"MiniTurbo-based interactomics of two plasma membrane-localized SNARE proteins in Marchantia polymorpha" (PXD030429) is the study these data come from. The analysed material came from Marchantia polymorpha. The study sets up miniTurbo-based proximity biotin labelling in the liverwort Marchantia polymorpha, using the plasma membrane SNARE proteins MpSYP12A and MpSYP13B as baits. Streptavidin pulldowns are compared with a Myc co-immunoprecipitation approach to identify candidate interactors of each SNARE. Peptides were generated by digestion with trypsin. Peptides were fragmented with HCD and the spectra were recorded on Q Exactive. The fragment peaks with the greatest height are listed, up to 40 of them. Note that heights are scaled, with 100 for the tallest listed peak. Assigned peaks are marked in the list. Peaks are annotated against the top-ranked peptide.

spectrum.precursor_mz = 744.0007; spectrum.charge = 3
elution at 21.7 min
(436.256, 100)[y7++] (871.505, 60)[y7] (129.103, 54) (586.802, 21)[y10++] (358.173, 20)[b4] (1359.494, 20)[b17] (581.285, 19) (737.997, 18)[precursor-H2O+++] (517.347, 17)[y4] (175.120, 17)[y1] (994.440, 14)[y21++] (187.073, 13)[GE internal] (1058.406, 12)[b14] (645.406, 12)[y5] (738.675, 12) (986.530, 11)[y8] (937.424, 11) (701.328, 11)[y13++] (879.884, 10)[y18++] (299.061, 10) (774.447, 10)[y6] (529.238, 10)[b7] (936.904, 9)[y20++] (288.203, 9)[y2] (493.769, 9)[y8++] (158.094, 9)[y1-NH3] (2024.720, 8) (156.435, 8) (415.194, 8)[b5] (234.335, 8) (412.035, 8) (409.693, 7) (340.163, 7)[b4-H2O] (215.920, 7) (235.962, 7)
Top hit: GGKDGGGGGGEGGDGEDPEQTKLR
How sure: confident, 99%
Runners-up: -
PTMs: none; Elemental formula: C87H140N30O39; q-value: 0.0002; Protein match: Vesicle-fusing ATPase (AXG93_1847s1450, A0A176VH70); Protein positions: 479-502; Taxon: Marchantia polymorpha; Precursor neutral mass: 2228.980 Da; Order not shown by the fragments: G1-K3, G8-E11, G12-D14, G15-E16, T21-K22